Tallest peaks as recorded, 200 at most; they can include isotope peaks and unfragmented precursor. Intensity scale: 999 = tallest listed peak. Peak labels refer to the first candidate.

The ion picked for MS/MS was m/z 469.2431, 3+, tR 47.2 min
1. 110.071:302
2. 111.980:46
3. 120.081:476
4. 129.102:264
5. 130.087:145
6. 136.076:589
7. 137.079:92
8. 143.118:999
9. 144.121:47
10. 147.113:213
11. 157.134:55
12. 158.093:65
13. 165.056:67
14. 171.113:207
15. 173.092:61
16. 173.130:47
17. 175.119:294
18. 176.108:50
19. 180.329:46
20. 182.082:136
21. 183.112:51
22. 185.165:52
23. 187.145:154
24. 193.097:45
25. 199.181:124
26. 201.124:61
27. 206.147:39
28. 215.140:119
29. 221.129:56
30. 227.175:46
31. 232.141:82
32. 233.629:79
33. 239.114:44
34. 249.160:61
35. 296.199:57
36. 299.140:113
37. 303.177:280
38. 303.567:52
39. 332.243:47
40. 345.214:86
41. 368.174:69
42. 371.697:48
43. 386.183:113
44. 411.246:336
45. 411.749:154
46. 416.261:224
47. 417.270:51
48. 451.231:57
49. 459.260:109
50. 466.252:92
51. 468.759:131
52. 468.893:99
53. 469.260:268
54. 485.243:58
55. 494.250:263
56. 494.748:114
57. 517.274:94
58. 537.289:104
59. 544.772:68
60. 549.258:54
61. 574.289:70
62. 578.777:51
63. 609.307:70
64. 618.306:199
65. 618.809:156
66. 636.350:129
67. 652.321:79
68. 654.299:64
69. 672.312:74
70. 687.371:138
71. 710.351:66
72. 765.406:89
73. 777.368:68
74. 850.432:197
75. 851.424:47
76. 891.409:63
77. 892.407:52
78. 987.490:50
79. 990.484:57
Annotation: {"147.113": "y1", "345.214": "y3", "459.260": "y4", "574.289": "y5", "687.371": "y6", "850.432": "y7", "987.490": "y8", "494.250": "y8²⁺", "544.772": "y9²⁺", "618.306": "y10²⁺", "171.113": "b2", "129.102": "y1-H2O", "130.087": "y1-NH3", "221.129": "y4-H2O²⁺", "485.243": "y8-H2O²⁺", "609.307": "y10-H2O²⁺", "143.118": "a2", "239.114": "int TH", "368.174": "int FTH-H2O", "386.183": "int FTH", "110.071": "imm. H", "120.081": "imm. F", "136.076": "imm. Y", "137.079": "imm. Y 13C", "144.121": "a2 13C", "494.748": "y8²⁺ 13C", "618.809": "y10²⁺ 13C"}
Top hit: GLFTHYIDNPTK (0.99)
Chemical formula: C65H96N16O19 | Calculated mass: 1404.7038 Da | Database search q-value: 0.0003 | Protein: medium-chain acyl-CoA ligase (ACSM3, F1MES1) | Residues: 436-447 | Precursor neutral mass: 1404.707 Da | Cleavage: one end was not made by the enzyme

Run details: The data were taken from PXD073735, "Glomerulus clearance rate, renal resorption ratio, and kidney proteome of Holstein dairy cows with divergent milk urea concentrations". The sample comes from Bos taurus. The sample: strain: German Holstein; material: kidney cortex and medulla; medium: total mixed ration, 15% crude protein. The sample was digested using trypsin. Instrument = Q Exactive HF.